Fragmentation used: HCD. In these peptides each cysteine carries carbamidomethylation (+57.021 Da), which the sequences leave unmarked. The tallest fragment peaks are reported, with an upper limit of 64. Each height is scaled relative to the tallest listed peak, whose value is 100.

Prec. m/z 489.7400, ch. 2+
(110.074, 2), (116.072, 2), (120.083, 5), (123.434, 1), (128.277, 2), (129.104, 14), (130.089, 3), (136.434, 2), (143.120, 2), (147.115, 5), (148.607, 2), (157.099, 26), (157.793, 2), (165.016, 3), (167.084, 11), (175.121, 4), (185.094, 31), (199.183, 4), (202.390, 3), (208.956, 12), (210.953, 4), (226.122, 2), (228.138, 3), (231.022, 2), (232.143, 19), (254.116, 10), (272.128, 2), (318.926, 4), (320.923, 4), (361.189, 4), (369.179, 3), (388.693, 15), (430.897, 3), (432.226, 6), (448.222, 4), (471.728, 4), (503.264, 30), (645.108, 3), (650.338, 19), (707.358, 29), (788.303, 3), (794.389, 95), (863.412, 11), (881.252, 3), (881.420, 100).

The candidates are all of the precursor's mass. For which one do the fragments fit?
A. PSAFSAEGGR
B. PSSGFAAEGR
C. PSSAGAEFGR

PSSGFAAEGR, option B. b and y ions that find a matching peak: 5 for A, 11 for B and 7 for C.

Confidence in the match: almost certain, 99%
Peak identities: {"881.42": "y9", "794.39": "y8", "185.09": "b2", "503.26": "y5", "707.36": "y7", "157.10": "a2", "232.14": "y2", "650.34": "y6", "388.69": "y8-H2O^2", "167.08": "b2-H2O", "863.41": "y9-H2O", "254.12": "b3-H2O", "432.23": "y4", "120.08": "imm(F)", "175.12": "y1", "361.19": "y3", "272.13": "b3"}